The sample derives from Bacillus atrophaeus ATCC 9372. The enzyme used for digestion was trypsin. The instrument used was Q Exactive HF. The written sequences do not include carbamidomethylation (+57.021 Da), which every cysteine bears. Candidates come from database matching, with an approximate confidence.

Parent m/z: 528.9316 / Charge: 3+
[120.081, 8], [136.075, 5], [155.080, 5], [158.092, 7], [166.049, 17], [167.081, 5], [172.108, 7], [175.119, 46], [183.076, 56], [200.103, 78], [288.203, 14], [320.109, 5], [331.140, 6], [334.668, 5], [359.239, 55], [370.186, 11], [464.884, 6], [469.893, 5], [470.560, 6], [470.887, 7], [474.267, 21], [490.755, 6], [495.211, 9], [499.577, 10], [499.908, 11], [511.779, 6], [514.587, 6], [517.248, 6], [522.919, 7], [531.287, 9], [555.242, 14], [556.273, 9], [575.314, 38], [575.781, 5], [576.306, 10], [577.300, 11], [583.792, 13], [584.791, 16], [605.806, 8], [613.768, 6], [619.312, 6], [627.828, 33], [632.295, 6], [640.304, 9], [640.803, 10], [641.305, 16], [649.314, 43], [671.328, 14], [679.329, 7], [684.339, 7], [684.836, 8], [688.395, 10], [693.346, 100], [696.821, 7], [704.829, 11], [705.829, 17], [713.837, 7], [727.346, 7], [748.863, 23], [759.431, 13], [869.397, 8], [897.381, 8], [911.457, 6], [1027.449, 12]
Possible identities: not identified
Precursor neutral mass: 1583.773 Da